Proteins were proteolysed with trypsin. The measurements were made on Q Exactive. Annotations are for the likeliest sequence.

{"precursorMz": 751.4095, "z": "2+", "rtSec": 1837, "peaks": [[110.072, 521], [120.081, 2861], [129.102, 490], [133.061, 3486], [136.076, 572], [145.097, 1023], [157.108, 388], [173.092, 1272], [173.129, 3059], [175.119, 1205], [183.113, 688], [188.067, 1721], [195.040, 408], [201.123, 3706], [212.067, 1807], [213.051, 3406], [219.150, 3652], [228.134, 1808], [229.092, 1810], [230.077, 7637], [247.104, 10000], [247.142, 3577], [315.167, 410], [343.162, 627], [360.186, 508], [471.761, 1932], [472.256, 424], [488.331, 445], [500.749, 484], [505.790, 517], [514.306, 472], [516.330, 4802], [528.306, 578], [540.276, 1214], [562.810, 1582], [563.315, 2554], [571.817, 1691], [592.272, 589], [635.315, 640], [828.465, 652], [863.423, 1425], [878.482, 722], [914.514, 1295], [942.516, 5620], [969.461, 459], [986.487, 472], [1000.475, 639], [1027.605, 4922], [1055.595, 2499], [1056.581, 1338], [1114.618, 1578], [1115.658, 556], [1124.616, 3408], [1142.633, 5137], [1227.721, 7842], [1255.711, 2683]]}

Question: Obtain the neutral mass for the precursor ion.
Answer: It comes to 1500.804 Da, via (m/z − 1.00728) × 2.

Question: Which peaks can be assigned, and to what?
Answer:
y1	133.061
y2	247.104
y3	360.186
y10	986.487
b2	247.142
b4	516.330
b8	828.465
b9	942.516
b9(2+)	471.761
b10	1055.595
b10(2+)	528.306
b11	1142.633
b11(2+)	571.817
b12	1255.711
y2-H2O	229.092
y2-NH3	230.077
y3-NH3	343.162
y10-NH3	969.461
b11-H2O	1124.616
b11-H2O(2+)	562.810
b11-NH3(2+)	563.315
a2	219.150
a4	488.331
a9	914.514
a10	1027.605
a12	1227.721
internal IS-CO	173.129
internal IS-H2O	183.113
internal IS	201.123
internal NI	228.134
internal NIS	315.167
internal PGTGNI	540.276
F immonium	120.081

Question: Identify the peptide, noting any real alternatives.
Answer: VFLRPGTGNISINN
Estimated confidence: near certain

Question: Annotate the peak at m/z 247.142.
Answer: m/z 247.142 corresponds to b2, i.e. the first 2 residues (VF), charge 1+.